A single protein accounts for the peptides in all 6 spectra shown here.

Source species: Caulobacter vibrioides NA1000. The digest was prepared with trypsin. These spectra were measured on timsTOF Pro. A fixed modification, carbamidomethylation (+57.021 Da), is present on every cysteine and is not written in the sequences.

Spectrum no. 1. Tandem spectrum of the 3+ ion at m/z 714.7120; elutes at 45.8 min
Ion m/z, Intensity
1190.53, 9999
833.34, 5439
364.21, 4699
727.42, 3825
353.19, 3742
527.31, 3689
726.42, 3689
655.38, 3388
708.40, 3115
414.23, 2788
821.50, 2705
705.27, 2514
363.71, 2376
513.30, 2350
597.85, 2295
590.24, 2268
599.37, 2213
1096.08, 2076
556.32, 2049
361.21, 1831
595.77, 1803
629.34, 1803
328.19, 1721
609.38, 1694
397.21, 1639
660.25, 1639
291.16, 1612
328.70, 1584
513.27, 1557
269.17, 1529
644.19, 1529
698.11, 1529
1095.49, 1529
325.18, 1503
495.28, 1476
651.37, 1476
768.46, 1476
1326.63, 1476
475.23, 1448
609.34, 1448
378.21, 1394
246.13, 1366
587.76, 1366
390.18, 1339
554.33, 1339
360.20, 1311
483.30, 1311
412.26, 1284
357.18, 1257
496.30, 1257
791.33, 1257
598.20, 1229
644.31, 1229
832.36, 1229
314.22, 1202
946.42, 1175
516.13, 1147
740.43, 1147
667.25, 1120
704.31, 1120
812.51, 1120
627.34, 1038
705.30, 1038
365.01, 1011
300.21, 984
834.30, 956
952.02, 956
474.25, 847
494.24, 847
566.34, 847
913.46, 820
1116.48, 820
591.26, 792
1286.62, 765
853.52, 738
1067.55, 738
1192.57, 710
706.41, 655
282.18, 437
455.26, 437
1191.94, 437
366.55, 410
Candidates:
1. QVVSVAAALIPFLENDDANR [99%]
Assigned peaks:
357.18 → LEN internal
360.20 → y3
397.21 → b4-NH3
414.23 → b4
475.23 → y4
495.28 → b5-H2O
513.30 → b5
566.34 → b6-H2O
590.24 → y5
595.77 → y10++
655.38 → b7
708.40 → b8-H2O
726.42 → b8
821.50 → b9-H2O
833.34 → y7
946.42 → y8
1190.53 → y10
1286.62 → y11-NH3

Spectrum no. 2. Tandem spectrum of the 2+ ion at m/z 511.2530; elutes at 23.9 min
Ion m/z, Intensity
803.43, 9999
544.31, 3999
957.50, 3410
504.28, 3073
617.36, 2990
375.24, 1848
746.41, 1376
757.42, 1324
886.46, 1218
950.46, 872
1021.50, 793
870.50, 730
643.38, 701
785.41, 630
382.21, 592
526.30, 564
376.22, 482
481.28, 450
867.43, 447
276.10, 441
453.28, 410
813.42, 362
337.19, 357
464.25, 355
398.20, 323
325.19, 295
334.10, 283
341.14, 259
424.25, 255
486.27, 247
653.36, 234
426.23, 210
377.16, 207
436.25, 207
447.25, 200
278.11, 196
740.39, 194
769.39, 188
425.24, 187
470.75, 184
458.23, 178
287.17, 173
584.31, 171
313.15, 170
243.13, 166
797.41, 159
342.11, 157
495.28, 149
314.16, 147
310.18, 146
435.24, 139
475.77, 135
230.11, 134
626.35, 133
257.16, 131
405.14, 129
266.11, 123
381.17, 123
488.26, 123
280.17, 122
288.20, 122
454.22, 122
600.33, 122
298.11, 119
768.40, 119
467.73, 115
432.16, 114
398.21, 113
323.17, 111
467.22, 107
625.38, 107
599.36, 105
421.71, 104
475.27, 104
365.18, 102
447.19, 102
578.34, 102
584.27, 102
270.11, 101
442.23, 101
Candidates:
1. AM[+15.9949]GELESLR [99%]
Assigned peaks:
243.13 → EL internal
276.10 → b3
288.20 → y2
334.10 → M[+15.9949]GE internal
341.14 → b4-CH4SO
375.24 → y3
405.14 → b4
447.19 → M[+15.9949]GEL internal
467.22 → y8-NH3++
486.27 → y4-H2O
504.28 → y4
599.36 → y5-H2O
600.33 → y5-NH3
617.36 → y5
746.41 → y6
785.41 → y7-H2O
803.43 → y7
886.46 → y8-CH4SO
950.46 → y8
1021.50 → precursor

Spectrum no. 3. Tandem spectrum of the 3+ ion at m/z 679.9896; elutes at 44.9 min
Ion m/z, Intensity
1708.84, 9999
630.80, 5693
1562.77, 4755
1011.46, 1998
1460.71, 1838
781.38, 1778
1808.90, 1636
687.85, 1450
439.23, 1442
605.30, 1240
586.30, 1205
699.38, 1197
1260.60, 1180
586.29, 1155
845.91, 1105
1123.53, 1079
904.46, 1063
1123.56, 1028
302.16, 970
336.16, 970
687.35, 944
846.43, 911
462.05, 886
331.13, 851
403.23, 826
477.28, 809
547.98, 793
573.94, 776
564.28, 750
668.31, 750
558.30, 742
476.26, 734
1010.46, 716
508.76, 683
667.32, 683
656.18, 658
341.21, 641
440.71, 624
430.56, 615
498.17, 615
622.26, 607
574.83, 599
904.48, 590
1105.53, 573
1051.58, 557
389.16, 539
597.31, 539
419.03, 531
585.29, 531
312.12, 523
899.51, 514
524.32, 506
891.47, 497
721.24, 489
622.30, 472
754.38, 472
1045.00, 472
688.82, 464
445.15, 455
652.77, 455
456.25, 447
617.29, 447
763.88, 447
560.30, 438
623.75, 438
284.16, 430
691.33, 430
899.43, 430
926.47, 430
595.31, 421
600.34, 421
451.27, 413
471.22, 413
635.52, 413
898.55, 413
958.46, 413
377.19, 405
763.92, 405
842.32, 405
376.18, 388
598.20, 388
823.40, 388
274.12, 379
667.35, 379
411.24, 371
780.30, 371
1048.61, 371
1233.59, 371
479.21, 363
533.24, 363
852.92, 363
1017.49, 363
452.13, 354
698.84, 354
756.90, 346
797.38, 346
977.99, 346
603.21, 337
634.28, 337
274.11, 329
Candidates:
1. DDVFTSIHIEEFEVMAR [99%]
Assigned peaks:
312.12 → b3-H2O
336.16 → FTS internal
376.18 → FEV internal
377.19 → y3
439.23 → TSIH internal
476.26 → y4
605.30 → y5
630.80 → y10++
687.35 → y11++
687.85 → y11++ 13C
781.38 → y13++
845.91 → y14-H2O++
904.46 → y15++
1010.46 → y8
1105.53 → y9-H2O
1123.56 → y9
1260.60 → y10
1460.71 → y12
1708.84 → y14

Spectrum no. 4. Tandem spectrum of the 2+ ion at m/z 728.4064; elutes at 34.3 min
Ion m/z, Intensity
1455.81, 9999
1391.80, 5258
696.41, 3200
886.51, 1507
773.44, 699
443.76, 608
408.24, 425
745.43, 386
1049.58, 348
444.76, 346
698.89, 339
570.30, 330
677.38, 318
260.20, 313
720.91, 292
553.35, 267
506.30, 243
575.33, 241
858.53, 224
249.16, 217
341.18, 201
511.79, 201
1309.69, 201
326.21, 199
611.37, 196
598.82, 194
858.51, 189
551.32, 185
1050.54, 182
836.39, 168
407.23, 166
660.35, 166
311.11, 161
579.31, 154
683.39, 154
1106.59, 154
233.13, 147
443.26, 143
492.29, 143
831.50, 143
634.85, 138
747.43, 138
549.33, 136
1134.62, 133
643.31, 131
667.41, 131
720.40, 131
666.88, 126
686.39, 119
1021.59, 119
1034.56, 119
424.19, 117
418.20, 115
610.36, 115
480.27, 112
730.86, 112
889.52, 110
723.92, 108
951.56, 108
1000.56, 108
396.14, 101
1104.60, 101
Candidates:
1. RPVTVGYIYM[+15.9949]LK [99%]
Assigned peaks:
260.20 → y2
407.23 → y3
443.76 → b8++
553.35 → b5
570.30 → y4
598.82 → b10++
610.36 → b6
696.41 → precursor-CH4SO++
773.44 → b7
886.51 → b8
1021.59 → a9
1049.58 → b9
1309.69 → b11
1455.81 → precursor

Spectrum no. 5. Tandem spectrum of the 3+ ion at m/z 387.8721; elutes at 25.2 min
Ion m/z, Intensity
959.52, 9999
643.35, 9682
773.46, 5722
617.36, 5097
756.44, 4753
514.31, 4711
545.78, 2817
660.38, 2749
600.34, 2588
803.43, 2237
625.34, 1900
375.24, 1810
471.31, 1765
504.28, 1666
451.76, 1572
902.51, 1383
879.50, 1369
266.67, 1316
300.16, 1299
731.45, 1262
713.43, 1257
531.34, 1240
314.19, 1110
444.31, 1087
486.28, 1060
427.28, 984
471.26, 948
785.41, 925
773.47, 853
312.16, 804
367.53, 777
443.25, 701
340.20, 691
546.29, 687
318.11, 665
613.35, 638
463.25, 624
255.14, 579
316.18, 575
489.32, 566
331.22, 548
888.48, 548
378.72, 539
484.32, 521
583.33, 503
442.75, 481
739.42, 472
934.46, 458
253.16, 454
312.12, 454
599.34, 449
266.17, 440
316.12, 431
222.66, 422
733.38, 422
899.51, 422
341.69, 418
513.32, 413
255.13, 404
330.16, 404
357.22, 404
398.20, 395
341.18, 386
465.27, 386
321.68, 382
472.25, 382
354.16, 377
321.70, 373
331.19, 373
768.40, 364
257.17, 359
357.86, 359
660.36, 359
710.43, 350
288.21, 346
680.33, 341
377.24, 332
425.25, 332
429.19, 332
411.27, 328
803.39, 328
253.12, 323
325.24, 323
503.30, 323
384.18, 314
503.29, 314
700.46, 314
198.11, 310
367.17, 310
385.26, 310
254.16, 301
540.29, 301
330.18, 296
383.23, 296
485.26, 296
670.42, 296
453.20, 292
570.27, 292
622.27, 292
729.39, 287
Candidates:
1. AMGELESLRR [99%]
Assigned peaks:
222.66 → y3++
257.17 → y4-H2O++
266.17 → y4++
300.16 → GEL internal
312.16 → LES-H2O internal
314.19 → y2-NH3
321.68 → y5-H2O++
330.16 → LES internal
331.22 → y2
378.72 → y6-NH3++
427.28 → y3-NH3
442.75 → y7-H2O++
443.25 → LESL internal
444.31 → y3
451.76 → y7++
471.26 → y8-H2O++
513.32 → y4-H2O
514.31 → y4-NH3
531.34 → y4
545.78 → y9++
643.35 → y5-NH3
660.38 → y5
756.44 → y6-NH3
773.46 → y6
902.51 → y7
959.52 → y8

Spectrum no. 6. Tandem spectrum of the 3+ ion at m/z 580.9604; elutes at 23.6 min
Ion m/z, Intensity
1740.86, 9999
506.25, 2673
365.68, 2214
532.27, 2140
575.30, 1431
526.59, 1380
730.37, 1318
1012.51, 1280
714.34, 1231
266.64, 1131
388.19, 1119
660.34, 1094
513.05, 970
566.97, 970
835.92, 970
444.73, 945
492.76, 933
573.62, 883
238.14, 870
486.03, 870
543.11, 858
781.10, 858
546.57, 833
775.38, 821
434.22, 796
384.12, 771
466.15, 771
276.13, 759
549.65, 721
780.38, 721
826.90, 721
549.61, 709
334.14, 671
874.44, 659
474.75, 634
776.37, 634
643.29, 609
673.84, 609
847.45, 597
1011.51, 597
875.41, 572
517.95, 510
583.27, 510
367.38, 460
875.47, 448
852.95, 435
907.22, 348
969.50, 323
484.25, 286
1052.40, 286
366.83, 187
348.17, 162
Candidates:
1. AGFEVRDVHPTHYGR [99%]
Assigned peaks:
266.64 → y4++
276.13 → b3
365.68 → y6++
388.19 → b7++
434.22 → y7++
474.75 → y8-H2O++
506.25 → b9++
532.27 → y4
660.34 → b6
673.84 → b12++
730.37 → y6
775.38 → b7
826.90 → y14-NH3++
874.44 → b8
1011.51 → b9
1740.86 → precursor

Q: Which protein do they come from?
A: DNA-directed RNA polymerase subunit beta (rpoB, B8GZW7).

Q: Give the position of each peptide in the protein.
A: AGFEVRDVHPTHYGR (551-565), QVVSVAAALIPFLENDDANR (666-685), DDVFTSIHIEEFEVMAR (831-847), AMGELESLR (1025-1033), AMGELESLRR (1025-1034), RPVTVGYIYMLK (1237-1248).

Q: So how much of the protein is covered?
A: The sequence coverage is 74 of 1356 residues, equal to 5%.